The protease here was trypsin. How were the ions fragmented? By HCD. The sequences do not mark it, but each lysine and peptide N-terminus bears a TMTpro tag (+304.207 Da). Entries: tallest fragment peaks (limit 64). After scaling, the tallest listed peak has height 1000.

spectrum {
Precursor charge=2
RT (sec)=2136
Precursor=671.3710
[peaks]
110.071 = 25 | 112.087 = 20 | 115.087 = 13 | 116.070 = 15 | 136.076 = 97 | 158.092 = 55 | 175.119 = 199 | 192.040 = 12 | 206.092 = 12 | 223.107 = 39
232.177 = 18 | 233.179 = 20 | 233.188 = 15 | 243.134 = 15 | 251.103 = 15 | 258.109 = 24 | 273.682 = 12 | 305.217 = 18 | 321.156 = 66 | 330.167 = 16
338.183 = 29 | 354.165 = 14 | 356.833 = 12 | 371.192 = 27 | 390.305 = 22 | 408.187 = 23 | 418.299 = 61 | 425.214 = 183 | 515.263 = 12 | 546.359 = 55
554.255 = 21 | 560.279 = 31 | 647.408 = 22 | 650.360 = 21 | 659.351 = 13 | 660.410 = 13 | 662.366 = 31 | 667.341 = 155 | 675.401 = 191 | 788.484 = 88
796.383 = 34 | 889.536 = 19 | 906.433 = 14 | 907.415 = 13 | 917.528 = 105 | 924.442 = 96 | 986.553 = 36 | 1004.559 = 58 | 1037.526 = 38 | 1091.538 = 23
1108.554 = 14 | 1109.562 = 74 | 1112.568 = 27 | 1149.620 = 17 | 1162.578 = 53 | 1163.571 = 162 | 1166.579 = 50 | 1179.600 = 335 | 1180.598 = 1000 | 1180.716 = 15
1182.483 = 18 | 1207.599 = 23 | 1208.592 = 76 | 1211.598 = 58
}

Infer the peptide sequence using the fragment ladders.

The uncharged mass of the precursor at m/z 671.3710 (2+) is 1340.727 Da.

y-ion ladder, read starting at the C-terminus, from H2O plus a proton (19.018):
y1 175.119: +156.101 = R
y2 338.183: +163.064 = Y
y3 425.214: +87.031 = S
y4 554.255: +129.041 = E
y5 667.341: +113.086 = L/I
y6 796.383: +129.042 = E
y7 924.442: +128.059 = Q
Going from the last y ion to the whole peptide (MH+): 417.29 = L/I with the terminal +304.21

The b series goes from the N-terminus, and its starting value is a proton (1.007):
b1 418.299: +417.292 = L/I with the terminal +304.21
b2 546.359: +128.060 = Q
b3 675.401: +129.042 = E
b4 788.484: +113.083 = L/I
b5 917.528: +129.044 = E
b6 1004.559: +87.031 = S
Difference between MH+ less water and the last b ion: 319.17 = a gap that could be R + Y

Peptide matched to the spectrum: LQELESYR, computed mass 1340.726 Da. Caveat: nothing in these steps tells L from I.

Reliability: confident, 99%
Interpreted peaks: {"imm(R-NH3)": 112.087, "imm(Y)": 136.076, "y1-NH3": 158.092, "y1": 175.119, "SY-CO internal": 223.107, "EL internal": 243.134, "SY internal": 251.103, "QE internal": 258.109, "cleaved tag": 305.217, "y2-NH3": 321.156, "LES internal": 330.167, "y2": 338.183, "QEL internal": 371.192, "a1": 390.305, "y3-NH3": 408.187, "b1": 418.299, "y3": 425.214, "b2": 546.359, "y4": 554.255, "a3": 647.408, "precursor-H2O++": 662.366, "y5": 667.341, "b3": 675.401, "b4": 788.484, "y6": 796.383, "a5": 889.536, "y7-H2O": 906.433, "y7-NH3": 907.415, "b5": 917.528, "y7": 924.442, "b6-H2O": 986.553, "b6": 1004.559, "b7-H2O": 1149.620}